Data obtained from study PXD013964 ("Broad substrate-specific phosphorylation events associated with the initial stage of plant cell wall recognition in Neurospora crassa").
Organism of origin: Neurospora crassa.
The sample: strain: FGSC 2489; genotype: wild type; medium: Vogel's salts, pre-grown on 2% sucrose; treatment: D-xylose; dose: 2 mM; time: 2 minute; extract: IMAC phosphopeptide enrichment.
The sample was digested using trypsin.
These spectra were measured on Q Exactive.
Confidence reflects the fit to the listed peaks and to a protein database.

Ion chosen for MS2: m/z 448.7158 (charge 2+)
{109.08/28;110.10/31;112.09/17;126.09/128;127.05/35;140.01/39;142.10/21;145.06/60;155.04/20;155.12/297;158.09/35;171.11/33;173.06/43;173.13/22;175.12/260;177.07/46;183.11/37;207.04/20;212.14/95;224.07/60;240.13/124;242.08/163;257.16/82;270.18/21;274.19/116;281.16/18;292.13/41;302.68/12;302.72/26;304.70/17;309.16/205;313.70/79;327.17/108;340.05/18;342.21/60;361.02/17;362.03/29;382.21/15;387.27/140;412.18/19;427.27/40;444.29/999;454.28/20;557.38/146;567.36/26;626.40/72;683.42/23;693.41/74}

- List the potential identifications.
  DGS(+79.97)LGLVR
Probability: 0.99

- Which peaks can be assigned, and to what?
  175.12 y1 +R; 274.19 y2 +V; 387.27 y3 +L; 444.29 y4 +G; 557.38 y5 +L; 173.06 b2 +DG; 340.05 b3 +S(+79.97); 158.09 y1-17; 257.16 y2-17; 427.27 y4-17; 626.40 y6-98; 313.70 y6-98^2+; 683.42 y7-98; 342.21 y7-98^2+; 155.04 b2-18; 242.08 b3-98; 412.18 b5-98; 145.06 a2; 171.11 int LG; 270.18 int GLV; 112.09 imm R-17

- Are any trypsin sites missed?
  No.

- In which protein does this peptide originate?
  Vacuolar calcium ion transporter/H(+) exchanger (NCU07711, Q7S9J5), residues 120 to 127.